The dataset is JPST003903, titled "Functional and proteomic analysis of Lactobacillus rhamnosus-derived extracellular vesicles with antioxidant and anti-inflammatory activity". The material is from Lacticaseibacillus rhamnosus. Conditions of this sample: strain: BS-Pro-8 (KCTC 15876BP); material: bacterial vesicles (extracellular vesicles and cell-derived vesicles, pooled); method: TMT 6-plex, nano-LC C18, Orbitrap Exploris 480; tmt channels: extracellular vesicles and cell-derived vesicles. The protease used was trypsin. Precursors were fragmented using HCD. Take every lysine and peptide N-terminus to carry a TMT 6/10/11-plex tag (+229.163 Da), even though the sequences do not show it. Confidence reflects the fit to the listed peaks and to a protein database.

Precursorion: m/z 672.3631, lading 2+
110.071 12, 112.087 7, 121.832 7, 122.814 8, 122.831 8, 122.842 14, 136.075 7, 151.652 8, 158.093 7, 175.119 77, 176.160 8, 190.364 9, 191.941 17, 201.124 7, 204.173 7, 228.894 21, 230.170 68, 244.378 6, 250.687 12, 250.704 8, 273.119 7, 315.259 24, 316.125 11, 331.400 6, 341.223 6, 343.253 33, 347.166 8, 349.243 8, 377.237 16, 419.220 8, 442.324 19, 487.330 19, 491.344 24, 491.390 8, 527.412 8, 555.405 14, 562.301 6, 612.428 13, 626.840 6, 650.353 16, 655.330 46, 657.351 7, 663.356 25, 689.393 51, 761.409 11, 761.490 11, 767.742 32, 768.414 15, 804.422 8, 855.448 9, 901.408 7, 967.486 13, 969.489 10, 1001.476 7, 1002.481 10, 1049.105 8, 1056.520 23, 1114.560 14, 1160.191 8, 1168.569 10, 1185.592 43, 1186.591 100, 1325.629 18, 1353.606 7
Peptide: FYDISGGSIR
ID confidence: near certain
Alternatives: nothing close
Formula: C58[13C]4H95N14[15N]O18 | Error: +2.4 ppm | Matched intensity: 36% | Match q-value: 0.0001 | Order not fixed by the main ion series: none
Fragment annotation:
mz,ion
175.12,y1
230.17,tag ion
689.39,y7
655.33,b3
663.36,parent-H2O²⁺
1056.52,b8
377.24,b1
768.41,b4
967.49,y9
969.49,b7
855.45,b5
804.42,y8
349.24,a1
112.09,imm(R-NH3)
158.09,y1-NH3
136.08,imm(Y)